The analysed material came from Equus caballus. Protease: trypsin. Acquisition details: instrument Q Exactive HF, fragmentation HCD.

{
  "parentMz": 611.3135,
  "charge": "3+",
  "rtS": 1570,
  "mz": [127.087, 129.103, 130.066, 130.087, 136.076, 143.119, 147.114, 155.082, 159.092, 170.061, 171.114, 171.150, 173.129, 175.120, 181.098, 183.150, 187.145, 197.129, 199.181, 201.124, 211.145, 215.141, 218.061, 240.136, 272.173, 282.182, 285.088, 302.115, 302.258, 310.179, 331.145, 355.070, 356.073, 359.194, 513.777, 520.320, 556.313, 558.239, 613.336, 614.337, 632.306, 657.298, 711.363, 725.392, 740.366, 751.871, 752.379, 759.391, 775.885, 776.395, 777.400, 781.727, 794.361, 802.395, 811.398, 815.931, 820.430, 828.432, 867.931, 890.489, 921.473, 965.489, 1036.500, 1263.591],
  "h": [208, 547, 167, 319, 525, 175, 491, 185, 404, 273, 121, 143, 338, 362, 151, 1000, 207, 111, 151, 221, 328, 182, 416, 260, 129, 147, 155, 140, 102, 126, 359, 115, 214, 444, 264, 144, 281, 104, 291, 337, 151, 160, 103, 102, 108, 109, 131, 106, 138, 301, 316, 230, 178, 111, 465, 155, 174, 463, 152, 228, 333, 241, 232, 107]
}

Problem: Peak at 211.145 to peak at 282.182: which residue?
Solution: Gap of 71.037 observed, consistent with residue mass 71.037 for alanine (A).

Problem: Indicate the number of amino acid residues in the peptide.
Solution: 16 amino acid residues.

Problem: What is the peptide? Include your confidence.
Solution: PIAFSDHVHPVC(cam)LPDK - 0.99

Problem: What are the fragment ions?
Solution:
147.114 y1 +K
359.194 y3 +PD
632.306 y5 +C(cam)L
828.432 y7 +PV
965.489 y8 +H
775.885 y13^2
811.398 y14^2 +A
211.145 b2 +PI
282.182 b3 +A
129.103 y1-H2O
130.087 y1-NH3
802.395 y14-H2O^2
183.150 a2